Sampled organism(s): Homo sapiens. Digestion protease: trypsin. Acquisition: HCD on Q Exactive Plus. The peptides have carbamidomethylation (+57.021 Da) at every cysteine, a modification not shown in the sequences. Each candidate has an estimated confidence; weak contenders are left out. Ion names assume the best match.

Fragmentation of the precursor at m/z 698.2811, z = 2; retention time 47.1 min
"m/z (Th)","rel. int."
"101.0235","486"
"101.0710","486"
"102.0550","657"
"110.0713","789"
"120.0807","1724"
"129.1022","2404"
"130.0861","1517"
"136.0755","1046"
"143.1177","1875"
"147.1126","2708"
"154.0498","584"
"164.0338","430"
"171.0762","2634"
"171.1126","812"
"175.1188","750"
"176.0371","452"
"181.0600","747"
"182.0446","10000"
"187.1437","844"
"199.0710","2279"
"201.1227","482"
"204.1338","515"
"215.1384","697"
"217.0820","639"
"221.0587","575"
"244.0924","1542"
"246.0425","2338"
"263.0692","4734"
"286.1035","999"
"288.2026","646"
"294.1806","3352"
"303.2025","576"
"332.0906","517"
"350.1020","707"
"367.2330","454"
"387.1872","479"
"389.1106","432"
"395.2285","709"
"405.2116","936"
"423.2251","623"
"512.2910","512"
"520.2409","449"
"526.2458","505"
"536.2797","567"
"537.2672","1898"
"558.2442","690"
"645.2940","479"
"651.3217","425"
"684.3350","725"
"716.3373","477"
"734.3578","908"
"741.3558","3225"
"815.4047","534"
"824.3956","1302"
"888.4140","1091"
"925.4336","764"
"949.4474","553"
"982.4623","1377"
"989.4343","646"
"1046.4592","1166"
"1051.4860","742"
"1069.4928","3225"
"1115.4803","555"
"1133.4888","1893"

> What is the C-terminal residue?
Lysine (K).

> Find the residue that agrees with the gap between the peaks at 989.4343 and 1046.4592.
Peak-to-peak difference 57.0249; matches glycine (G), residue mass 57.0215.

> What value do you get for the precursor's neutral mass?
The neutral mass is 1394.548 Da, from (m/z − 1.00728) × 2.

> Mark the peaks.
147.11 = y1 | 294.18 = y2 | 423.23 = y3 | 537.27 = y4 | 684.34 = y5 | 741.36 = y6 | 989.43 = y8 | 1046.46 = y9 | 1133.49 = y10 | 263.07 = b2 | 350.10 = b3 | 129.10 = y1-H2O | 130.09 = y1-NH3 | 405.21 = y3-H2O | 520.24 = y4-NH3 | 824.40 = y7-CH4SO | 925.43 = y8-CH4SO | 982.46 = y9-CH4SO | 1069.49 = y10-CH4SO | 1115.48 = y10-H2O | 558.24 = y10-H2O^2 | 199.07 = b2-CH4SO | 286.10 = b3-CH4SO | 332.09 = b3-H2O | 389.11 = b4-H2O | 102.06 = Imm-E | 120.08 = Imm-F

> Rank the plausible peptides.
- DM(+15.99)SGTM(+15.99)GFNEFK - near certain, 99%
Likely co-fragmented peptide: AVTSGHYVLSESQSELEEK/3 at m/z 698.34, with 171.11 = b2 | 716.34 = b7 | 734.36 = y6 | 815.40 = b8 | 949.45 = y8